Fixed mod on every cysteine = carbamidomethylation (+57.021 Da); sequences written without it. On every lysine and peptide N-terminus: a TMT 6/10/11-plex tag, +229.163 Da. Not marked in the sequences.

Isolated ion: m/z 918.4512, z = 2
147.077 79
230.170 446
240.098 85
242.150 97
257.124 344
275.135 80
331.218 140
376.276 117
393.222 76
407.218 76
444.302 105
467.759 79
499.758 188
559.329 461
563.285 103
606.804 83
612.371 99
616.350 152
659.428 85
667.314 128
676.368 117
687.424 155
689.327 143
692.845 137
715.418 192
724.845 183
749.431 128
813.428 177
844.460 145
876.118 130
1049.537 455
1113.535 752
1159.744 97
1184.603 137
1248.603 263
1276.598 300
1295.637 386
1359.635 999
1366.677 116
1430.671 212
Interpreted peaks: 147.077: y1; 275.135: y2; 563.285: b2; 676.368: b3; 813.428: b4; 499.758: b6++; 1113.535: b7; 1276.598: b8; 689.327: b9++; 724.845: b10++; 257.124: y2-H2O; 612.371: b3-CH4SO; 749.431: b4-CH4SO; 1049.537: b7-CH4SO; 1359.635: b9-H2O; 1430.671: b10-H2O; 1248.603: a8; 242.150: IQ internal; 230.170: whole tag
Candidate peptides:
1. WM[Oxidation]LHGQDYTAIQQ: 99%
Mods: oxidation on M2 | Formula: C79[13C]4H123N20[15N]O24S | Theoretical neutral mass: 1834.8875 Da | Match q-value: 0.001 | Measured neutral mass: 1834.888 Da

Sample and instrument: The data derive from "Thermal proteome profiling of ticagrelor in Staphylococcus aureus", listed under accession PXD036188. Sample source (organism): Staphylococcus aureus. Sample details: tmt mix: ticagrelor doses and temperatures (2D thermal proteome profiling). Proteins were proteolysed with trypsin. Mass spectrometer used: Q Exactive.